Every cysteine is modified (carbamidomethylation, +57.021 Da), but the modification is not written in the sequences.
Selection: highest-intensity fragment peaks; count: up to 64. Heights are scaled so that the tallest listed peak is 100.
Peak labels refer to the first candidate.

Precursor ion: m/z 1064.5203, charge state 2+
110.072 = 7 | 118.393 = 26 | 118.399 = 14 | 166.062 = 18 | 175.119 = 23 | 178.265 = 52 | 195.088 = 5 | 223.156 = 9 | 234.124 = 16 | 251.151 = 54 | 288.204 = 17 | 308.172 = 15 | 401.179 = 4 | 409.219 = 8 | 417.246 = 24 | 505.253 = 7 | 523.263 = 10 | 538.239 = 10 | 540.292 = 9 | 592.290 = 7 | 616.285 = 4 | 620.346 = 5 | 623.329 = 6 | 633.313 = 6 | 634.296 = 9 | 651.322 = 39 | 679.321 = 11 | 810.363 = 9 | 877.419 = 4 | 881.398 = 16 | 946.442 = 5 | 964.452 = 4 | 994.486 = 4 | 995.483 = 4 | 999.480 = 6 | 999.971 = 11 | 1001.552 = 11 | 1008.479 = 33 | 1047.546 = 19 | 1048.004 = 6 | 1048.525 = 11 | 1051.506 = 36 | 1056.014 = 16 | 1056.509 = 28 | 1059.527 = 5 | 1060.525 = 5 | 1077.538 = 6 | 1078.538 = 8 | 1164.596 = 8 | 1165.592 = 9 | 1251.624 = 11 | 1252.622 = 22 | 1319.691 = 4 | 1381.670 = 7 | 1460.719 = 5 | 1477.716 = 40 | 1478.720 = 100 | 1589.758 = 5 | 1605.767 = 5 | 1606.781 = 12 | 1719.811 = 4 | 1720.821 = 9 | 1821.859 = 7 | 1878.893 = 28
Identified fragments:
251.151	b2
1477.716	y14
651.322	b6
1051.506	y10
1056.509	parent-NH3++ isotope
175.119	y1
288.204	y2
881.398	y8
1056.014	parent-NH3++
308.172	b3
1251.624	y12
679.321	y6
523.263	b5
810.363	y7
1165.592	y11 isotope
223.156	a2
634.296	b6-NH3
409.219	b4
1164.596	y11
505.253	y4
110.072	H immonium
592.290	y5
623.329	a6
1077.538	b10
633.313	b6-H2O
1060.525	b10-H2O isotope
1605.767	y15
195.088	int(HG)
946.442	b9-H2O
1059.527	b10-H2O
877.419	b8
964.452	b9
995.483	y9 isotope
401.179	int(GTNQ)
994.486	y9
1719.811	y16
Rank 1: IHGTNQPESIGLAMSSGCIR
Confidence: 99%
Next best: none
Chemical formula: C87H146N28O30S2
Mass error: +2.8 ppm
Bonds covered: 16 of 19
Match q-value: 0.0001
Protein's organism: Rhizobium etli
Neutral mass: 2127.026 Da
Order not fixed by the main ion series: I1-H2, P7-E8, G17-C18

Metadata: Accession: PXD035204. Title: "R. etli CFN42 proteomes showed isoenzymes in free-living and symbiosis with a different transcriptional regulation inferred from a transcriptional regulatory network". Taxon: Rhizobium etli CFN 42. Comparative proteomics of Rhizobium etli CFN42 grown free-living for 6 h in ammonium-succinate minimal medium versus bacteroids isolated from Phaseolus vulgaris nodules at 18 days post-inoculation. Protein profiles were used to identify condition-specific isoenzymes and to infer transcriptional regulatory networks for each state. Experimental condition: strain: CFN42; material: free-living cells; setting: free-living culture; time: 6 h growth; medium: minimal medium with ammonium chloride and succinate. The proteins had been digested by trypsin. Measured on LTQ (HCD).